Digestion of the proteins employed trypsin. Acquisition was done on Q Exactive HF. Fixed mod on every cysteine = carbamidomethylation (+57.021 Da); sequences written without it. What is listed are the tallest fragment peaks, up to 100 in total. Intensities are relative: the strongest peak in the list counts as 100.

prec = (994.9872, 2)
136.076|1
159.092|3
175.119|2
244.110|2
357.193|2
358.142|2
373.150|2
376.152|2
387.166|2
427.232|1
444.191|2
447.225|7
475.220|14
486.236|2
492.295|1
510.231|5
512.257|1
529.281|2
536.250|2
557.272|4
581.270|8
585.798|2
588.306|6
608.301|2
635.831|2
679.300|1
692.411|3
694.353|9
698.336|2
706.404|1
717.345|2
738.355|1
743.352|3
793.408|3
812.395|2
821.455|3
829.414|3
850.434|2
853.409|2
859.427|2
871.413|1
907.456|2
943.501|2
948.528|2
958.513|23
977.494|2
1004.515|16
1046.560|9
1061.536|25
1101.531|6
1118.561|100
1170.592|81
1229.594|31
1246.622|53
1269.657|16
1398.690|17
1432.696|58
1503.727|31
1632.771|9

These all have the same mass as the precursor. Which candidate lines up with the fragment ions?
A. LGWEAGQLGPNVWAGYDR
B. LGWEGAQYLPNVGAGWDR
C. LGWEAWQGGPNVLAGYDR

Best fit: C

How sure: firm, 99%
Assigned peaks:
immonium Y	136.076
immonium W	159.092
y1	175.119
internal GW	244.110
b3	357.193
internal GWE	373.150
internal WEA	387.166
internal GWEA	444.191
b4	486.236
y4	510.231
a5	529.281
b5	557.272
y5	581.270
y6	694.353
b6	743.352
b7-H2O	853.409
b7	871.413
y8	907.456
y9	1004.515
y10	1061.536
y11-NH3	1101.531
y11	1118.561
y12-NH3	1229.594
y12	1246.622
y13	1432.696
y14	1503.727
y15	1632.771